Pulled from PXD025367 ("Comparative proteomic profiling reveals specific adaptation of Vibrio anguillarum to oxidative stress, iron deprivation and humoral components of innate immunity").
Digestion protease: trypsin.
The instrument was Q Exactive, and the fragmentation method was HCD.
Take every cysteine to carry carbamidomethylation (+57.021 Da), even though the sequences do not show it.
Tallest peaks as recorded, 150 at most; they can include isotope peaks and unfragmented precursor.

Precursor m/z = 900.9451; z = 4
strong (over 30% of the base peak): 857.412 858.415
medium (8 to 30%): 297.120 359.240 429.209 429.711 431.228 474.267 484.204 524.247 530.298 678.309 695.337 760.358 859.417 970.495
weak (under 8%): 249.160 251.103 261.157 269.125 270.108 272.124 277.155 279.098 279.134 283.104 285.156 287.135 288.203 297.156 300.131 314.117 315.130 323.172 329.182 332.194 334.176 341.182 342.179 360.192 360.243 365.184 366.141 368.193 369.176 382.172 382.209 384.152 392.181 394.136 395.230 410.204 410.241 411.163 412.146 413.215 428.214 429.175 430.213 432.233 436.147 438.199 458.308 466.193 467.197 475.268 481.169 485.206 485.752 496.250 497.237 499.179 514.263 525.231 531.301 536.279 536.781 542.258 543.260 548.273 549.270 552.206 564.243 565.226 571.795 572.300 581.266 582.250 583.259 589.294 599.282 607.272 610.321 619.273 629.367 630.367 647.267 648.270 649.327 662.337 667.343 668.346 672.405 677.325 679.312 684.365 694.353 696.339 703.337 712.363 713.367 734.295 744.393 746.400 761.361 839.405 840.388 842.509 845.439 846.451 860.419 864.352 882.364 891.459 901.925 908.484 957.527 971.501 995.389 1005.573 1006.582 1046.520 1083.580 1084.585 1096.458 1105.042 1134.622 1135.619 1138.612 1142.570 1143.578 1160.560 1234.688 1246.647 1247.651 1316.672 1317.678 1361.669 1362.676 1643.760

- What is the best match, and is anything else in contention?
  EANNLGIPVYAVVDTNSNPDGVDYIIPGNDDAIR [99%]

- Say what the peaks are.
  249.160  internal YI-CO
251.103  internal DY-CO
269.125  internal PGN
270.108  internal PDG
272.124  internal DGV
277.155  internal YI
279.098  internal DY
285.156  internal NLG
287.135  a(3)
288.203  y(2)
297.120  b(3)-H2O
300.131  internal ANN
315.130  b(3)
334.176  internal VYA
342.179  internal NNL
359.240  y(3)
360.192  internal PVY
360.243  y(3) M+1
369.176  internal PDGV
382.209  internal IPGN
384.152  internal NPDG
392.181  internal DYI
411.163  b(4)-H2O
412.146  b(4)-NH3
413.215  internal ANNL
429.175  b(4)
429.209  y(8)²⁺
429.711  y(8)²⁺ M+1
430.213  y(8)²⁺ M+2
431.228  internal PVYA
432.233  internal PVYA M+1
474.267  y(4)
475.268  y(4) M+1
484.204  internal PDGVD
485.206  internal PDGVD M+1
485.752  y(9)²⁺
499.179  internal PGNDD
514.263  a(5)
524.247  b(5)-H2O
525.231  b(5)-NH3
530.298  internal PVYAV
531.301  internal PVYAV M+1
542.258  b(5)
543.260  b(5) M+1
581.266  b(6)-H2O
582.250  b(6)-NH3
583.259  b(6)-NH3 M+1
589.294  y(5)
599.282  b(6)
629.367  internal PVYAVV
630.367  internal PVYAVV M+1
647.267  internal PDGVDY
648.270  internal PDGVDY M+1
684.365  a(7)
694.353  b(7)-H2O
695.337  b(7)-NH3
696.339  b(7)-NH3 M+1
703.337  y(6)
712.363  b(7)
713.367  b(7) M+1
760.358  y(7)
761.361  y(7) M+1
839.405  y(8)-H2O
840.388  y(8)-NH3
857.412  y(8)
858.415  y(8) M+1
859.417  y(8) M+2
860.419  y(8) M+3
891.459  b(9)-NH3
908.484  b(9)
970.495  y(9)
971.501  y(9) M+1
1083.580  y(10)
1084.585  y(10) M+1
1246.647  y(11)
1247.651  y(11) M+1
1361.669  y(12)
1362.676  y(12) M+1
Likely co-fragmented peptide: DTDRDNFMSADQAVEYGLVDAVLR [z=3] - y(4) 458.308, y(6) 672.405, y(8) 842.509, b(7) 864.352, b(8) 995.389, y(9) 1005.573, y(10) 1134.622